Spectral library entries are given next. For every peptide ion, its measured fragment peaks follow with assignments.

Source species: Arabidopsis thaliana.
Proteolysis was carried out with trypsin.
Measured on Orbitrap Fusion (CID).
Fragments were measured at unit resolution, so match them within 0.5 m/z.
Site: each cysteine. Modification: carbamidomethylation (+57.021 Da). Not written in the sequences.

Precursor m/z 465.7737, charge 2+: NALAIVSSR
186.2=2
201.1=6
262.1=2 y2
271.3=2
272.1=2
284.2=2
299.2=9 b3
300.1=6
311.2=2
312.1=1
316.6=3
328.9=2
349.1=4 y3
351.0=2
352.0=3
363.2=2
366.1=4
370.2=9 b4
371.1=2 b4 iso1
373.2=1
393.2=1
412.9=1
422.2=2
424.8=8
430.0=5
430.9=5
431.4=1
432.1=2
438.3=2
439.8=2
444.1=2
444.5=4
444.9=3
446.1=2
447.0=8
448.1=100 y4
449.0=35 y4 iso1
449.5=3
450.1=2
451.4=2
453.6=2
454.4=3
455.1=1
456.0=5
456.7=9 precursor-H2O(2+)
457.3=7
459.5=3
460.3=3
483.2=6 b5
561.3=9 y5
562.2=2 y5 iso1
582.3=4 b6
598.2=2
618.3=2
619.3=4
630.2=3
631.2=2
632.3=28 y6
632.7=2
633.3=6
669.4=2 b7
731.4=4
745.5=6 y7
746.5=2 y7 iso1
Chance of being right: 99%

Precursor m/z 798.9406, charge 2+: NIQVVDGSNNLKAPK
315.2=8 y3
356.4=11 b3
455.1=20 b4
586.9=6
619.4=7
648.2=10
669.4=8 b6
670.2=7
676.5=7
676.9=7
681.7=10
685.1=100 y13(2+)
696.9=6
699.5=8
702.5=8
709.3=14 b7-NH3
716.6=9
721.4=11
723.5=8
728.0=7
733.4=19
734.6=8
737.5=7
741.2=9
741.6=8
741.9=21 y14(2+)
742.3=19
744.9=15
746.2=19
746.7=19
755.0=9
758.0=7
760.4=7
763.1=37
763.6=34
764.2=18
772.3=7
772.7=19
773.0=8
773.5=8
774.8=6
777.2=7
777.6=9
780.5=26
781.0=14
781.5=24
782.1=24
786.4=8
786.9=35
787.6=13
789.2=14
789.7=7
790.0=27 precursor-H2O(2+)
790.4=33
790.9=8
822.8=6
928.5=49 y9
929.5=6 y9 iso1
1011.1=7
1043.5=9 y10
1142.7=37 y11
1143.6=16 y11 iso1
1353.6=19 b13
1354.1=7
Chance of being right: 99%

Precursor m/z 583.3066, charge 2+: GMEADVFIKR
215.1=9
283.9=8
371.1=8 b4-H2O
415.2=9
416.3=11 y3
424.8=8 y7(2+)
459.6=8
461.2=8
480.3=16
483.2=12
489.3=34 y8(2+)
489.9=11
516.2=12
526.8=13
531.0=10
535.7=15
540.3=12
545.7=12
547.1=11
547.4=8
547.8=12
548.3=30
552.5=16
553.2=9
556.7=12
557.2=24
560.7=14
561.3=14
561.8=9
562.3=10
563.4=33 y4
563.8=12
564.6=25
564.9=42
565.3=45
565.9=84
566.5=18
567.0=15
567.7=18
568.6=16
570.7=19
571.1=21
572.3=16
573.2=16
573.7=54
574.2=90
574.8=100 precursor-H2O(2+)
575.4=15
577.3=14
601.2=8
649.4=8
650.2=11
662.3=12 y5
668.4=25
689.4=12
693.6=9
750.3=18 b7
751.7=22
777.5=33 y6
848.6=20 y7
849.6=10 y7 iso1
863.5=17 b8
933.4=8
977.6=18 y8
Chance of being right: 99%